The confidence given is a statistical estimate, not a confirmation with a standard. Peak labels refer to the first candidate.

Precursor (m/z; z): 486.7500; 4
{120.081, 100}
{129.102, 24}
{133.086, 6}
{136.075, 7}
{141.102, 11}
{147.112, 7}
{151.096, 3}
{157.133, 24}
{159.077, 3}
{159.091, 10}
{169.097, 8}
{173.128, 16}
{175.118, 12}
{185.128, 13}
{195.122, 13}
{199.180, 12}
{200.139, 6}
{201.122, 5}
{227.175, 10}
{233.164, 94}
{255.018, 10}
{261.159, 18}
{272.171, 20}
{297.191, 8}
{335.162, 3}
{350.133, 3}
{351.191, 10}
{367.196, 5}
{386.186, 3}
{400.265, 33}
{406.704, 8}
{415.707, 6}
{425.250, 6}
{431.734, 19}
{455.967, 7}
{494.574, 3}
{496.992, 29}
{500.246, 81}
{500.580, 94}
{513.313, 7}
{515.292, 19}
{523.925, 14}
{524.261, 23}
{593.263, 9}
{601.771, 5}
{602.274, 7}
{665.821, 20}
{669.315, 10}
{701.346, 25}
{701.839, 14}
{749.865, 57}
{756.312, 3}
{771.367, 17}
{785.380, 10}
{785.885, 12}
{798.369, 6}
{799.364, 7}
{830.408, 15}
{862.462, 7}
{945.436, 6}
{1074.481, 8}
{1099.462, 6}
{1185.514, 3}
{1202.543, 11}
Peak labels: 175.118 -> y1 | 272.171 -> y2 | 400.265 -> y3 | 515.292 -> y4 | 351.191 -> y5++ | 830.408 -> y6 | 415.707 -> y6++ | 945.436 -> y7 | 1074.481 -> y8 | 1202.543 -> y9 | 601.771 -> y9++ | 665.821 -> y10++ | 701.346 -> y11++ | 749.865 -> y12++ | 500.246 -> y12+++ | 785.380 -> y13++ | 523.925 -> y13+++ | 261.159 -> b2 | 406.704 -> y6-H2O++ | 1185.514 -> y9-NH3 | 593.263 -> y9-NH3++ | 233.164 -> a2 | 141.102 -> AP-CO internal | 157.133 -> LA-CO internal | 169.097 -> AP internal | 185.128 -> LA internal | 199.180 -> IL-CO internal | 200.139 -> AK internal | 227.175 -> IL internal | 297.191 -> PAK internal | 425.250 -> PAKQ internal | 669.315 -> PAKQED internal | 120.081 -> imm F | 159.091 -> imm W | 500.580 -> y12+++ M+1 | 524.261 -> y13+++ M+1 | 602.274 -> y9++ M+1 | 785.885 -> y13++ M+1
Possible peptides: {"FILAPAKQEDEWDKPR at M+1": 0.90}
Explained intensity: 78%
Bond coverage: 14 of 15
Protein's organism: Homo sapiens
Neutral mass: 1942.971 Da (M+1 peak)
Order not shown by the fragments: F1-I2

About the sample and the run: organism=Homo sapiens. Cleavage enzyme: trypsin. The spectra were recorded with HCD fragmentation.